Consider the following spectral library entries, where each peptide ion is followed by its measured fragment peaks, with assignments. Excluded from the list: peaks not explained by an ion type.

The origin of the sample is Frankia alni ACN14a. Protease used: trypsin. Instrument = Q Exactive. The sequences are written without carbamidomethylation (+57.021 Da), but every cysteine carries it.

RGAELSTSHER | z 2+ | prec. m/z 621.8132
110.0716;14 "imm(H)"
112.0871;4 "imm(R-NH3)"
157.1082;9 "y1-H2O+"
158.0921;3 "y1-NH3+"
175.1191;38 "y1+"
414.2076;4 "b4+"
470.2340;5 "b9++"
534.7597;4 "b10++"
543.7624;3 "y10++"
612.8098;15 "precursor-H2O++"
613.3010;100 "precursor-NH3++"
802.4082;11 "b8+"
829.4176;5 "y7+"
939.4692;3 "b9+"
1068.5020;13 "b10+"
1086.5226;16 "y10+"
Estimated probability: 99%

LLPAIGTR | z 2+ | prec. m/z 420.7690
70.0659;71 "imm(P)"
86.0971;85 "imm(L/I)"
112.0873;3 "imm(R-NH3)"
141.1024;29 "internal-PA-CO"
143.1178;3 "internal-IG-CO"
158.0924;4 "y1-NH3+"
169.0974;47 "internal-PA"
171.1131;2 "internal-IG"
175.1192;17 "y1+"
199.1806;69 "a2+"
227.1757;14 "b2+"
276.1681;1 "y2+"
282.1820;6 "internal-LPA"
307.6846;100 "y6++"
316.1604;1 "y3-NH3+"
333.1884;24 "y3+"
429.2462;2 "y4-NH3+"
446.2726;52 "y4+"
517.3097;49 "y5+"
597.3347;3 "y6-NH3+"
614.3626;59 "y6+"
Estimated probability: 99%